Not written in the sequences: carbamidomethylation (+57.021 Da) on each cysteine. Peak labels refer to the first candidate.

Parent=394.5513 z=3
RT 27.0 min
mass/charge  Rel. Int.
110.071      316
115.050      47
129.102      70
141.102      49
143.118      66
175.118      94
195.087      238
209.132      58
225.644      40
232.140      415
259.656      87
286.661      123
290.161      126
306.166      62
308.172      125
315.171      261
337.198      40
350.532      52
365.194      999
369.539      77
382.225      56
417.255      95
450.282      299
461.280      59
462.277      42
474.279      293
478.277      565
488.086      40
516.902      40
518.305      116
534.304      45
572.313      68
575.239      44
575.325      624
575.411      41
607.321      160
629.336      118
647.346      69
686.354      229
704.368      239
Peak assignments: 110.07 = Imm-H; 175.12 = y1; 195.09 = b2; 232.14 = y2; 290.16 = b3-H2O; 308.17 = b3; 337.20 = a4; 365.19 = b4; 450.28 = a5; 474.28 = y3; 478.28 = b5; 575.33 = y4; 607.32 = b6; 686.35 = y5-H2O; 704.37 = y5
First choice: HGLGIETK[+114.0429]GR
Reliability: 99%
Chemical formula: C49H84N18O16
Theoretical neutral mass: 1180.6313 Da
Mass error: +0.7 ppm
Matched intensity: 72%
Bonds covered: 8 of 9
Source protein: Junctophilin-2 (Jph2, Q9ET78)
Protein positions: 70-79
Organism: Mus musculus
Observed mass: 1180.632 Da

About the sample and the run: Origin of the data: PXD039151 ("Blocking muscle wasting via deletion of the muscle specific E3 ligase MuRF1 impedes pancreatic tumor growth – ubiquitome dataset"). Source organism: Mus musculus. Experimental condition: material: tibialis anterior muscle (pooled); extract: diGly (K-ε-GG) ubiquitin remnant peptide enrichment. Digestion protease: trypsin. Data were collected with HCD fragmentation on Orbitrap Fusion Lumos.